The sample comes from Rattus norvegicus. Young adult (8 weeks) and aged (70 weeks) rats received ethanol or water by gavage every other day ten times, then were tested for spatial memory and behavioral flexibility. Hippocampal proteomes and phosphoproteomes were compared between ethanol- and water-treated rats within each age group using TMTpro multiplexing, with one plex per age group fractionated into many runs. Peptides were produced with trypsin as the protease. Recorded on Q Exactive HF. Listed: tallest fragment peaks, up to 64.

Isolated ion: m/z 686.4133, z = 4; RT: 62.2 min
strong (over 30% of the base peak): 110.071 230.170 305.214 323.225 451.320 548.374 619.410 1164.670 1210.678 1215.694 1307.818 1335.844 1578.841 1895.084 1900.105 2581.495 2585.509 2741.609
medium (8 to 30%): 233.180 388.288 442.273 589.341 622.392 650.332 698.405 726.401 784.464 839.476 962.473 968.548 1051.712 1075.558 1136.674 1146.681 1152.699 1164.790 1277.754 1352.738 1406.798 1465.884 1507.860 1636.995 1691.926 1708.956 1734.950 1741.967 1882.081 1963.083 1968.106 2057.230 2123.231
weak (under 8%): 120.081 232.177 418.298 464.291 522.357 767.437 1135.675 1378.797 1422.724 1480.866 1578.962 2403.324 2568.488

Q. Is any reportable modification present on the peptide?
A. Yes. Present: a TMTpro tag on the N-terminus, a TMTpro tag on K14 and a TMTpro tag on K17.

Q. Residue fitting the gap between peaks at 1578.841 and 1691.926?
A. The spacing of 113.085 matches leucine or isoleucine (L/I), whose residue mass is 113.084.

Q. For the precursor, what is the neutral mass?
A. 2741.624 Da, where the mass equals 4 times (m/z − 1.00728).

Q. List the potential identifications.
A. [+304.2071]-PRPEPSPVIEGDLK[+304.2071]PAK[+304.2071], probability 98%

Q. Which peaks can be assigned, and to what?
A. 305.214 = whole tag, 451.320 = y1, 522.357 = y2, 619.410 = y3, 767.437 = b4-NH3, 784.464 = b4, 968.548 = b6, 1051.712 = y4, 1136.674 = a8, 1164.670 = b8, 1164.790 = y5, 1277.754 = b9, 1378.797 = a10, 1406.798 = b10, 1465.884 = y8, 1578.841 = b12, 1578.962 = y9, 1691.926 = b13

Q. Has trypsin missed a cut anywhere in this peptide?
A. Zero missed sites.

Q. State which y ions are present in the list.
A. y1, y2, y3, y4, y5, y8 and y9.

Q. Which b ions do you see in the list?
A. b4, b6, b8, b9, b10, b12 and b13.

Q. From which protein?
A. NADH dehydrogenase [ubiquinone] 1 alpha subcomplex subunit 8 (Ndufa8, F7EXQ7), residues 197 to 213.